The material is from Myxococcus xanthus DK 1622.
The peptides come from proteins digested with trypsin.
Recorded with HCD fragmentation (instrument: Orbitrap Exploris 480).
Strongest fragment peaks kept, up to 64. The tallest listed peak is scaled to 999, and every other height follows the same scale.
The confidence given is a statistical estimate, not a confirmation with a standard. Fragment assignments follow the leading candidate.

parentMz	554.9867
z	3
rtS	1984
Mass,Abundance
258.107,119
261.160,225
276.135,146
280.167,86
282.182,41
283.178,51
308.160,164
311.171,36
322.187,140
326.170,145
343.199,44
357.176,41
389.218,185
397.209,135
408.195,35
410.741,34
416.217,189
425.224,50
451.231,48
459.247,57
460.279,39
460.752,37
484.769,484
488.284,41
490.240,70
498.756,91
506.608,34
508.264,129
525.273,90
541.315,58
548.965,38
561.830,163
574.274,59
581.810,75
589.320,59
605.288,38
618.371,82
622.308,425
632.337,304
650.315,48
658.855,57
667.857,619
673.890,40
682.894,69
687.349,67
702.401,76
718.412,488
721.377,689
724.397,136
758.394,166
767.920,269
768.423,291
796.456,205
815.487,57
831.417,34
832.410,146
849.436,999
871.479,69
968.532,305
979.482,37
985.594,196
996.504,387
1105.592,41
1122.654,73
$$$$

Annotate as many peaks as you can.
460.279 [y_4] | 589.320 [y_5] | 702.401 [y_6] | 815.487 [y_7] | 985.594 [y_9] | 1122.654 [y_10] | 561.830 [y_10^2] | 618.371 [y_11^2] | 682.894 [y_12^2] | 718.412 [y_13^2] | 796.456 [y_15^2] | 673.890 [y_12-H2O^2]

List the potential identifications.
1. AGVAELHGLLLEELAK, high
Probable second peptide in the scan: IFQVNWFR (2+, m/z 555.30): 261.160 [b_2] | 322.187 [y_2] | 389.218 [b_3] | 488.284 [b_4] | 508.264 [y_3] | 622.308 [y_4] | 721.377 [y_5] | 849.436 [y_6] | 996.504 [y_7]